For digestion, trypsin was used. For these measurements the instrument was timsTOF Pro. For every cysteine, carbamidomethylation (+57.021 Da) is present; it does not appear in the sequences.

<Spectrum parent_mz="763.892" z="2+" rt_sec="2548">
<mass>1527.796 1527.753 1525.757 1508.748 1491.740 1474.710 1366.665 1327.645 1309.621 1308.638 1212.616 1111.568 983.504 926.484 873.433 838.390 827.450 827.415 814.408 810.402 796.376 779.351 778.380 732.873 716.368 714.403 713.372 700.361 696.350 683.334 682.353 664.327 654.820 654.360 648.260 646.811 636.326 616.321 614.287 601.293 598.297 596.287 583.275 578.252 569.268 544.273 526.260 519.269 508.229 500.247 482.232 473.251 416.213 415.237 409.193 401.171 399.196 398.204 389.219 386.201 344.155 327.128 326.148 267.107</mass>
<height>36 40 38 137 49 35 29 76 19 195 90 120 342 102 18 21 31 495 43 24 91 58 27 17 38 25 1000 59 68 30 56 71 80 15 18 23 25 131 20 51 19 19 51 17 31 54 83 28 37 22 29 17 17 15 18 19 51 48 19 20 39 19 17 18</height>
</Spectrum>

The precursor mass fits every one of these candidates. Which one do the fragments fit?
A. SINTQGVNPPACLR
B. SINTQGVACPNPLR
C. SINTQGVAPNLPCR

Option A.

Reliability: very high, 99%
Assigned peaks:
NTQ-H2O internal: 326.148
NTQ internal: 344.155
TQGV internal: 386.201
b4-H2O: 398.204
QGVN internal: 399.196
b4: 416.213
y4: 519.269
b5-H2O: 526.260
b5: 544.273
b6-H2O: 583.275
y11-NH3(2+): 598.297
b6: 601.293
y5: 616.321
y12-H2O(2+): 654.820
b7-H2O: 682.353
b7-NH3: 683.334
y6-NH3: 696.350
b7: 700.361
y6: 713.372
y7-NH3: 810.402
b8: 814.408
y7: 827.415
y8: 926.484
y9: 983.504
y10: 1111.568
y11: 1212.616
y12-H2O: 1308.638
y12-NH3: 1309.621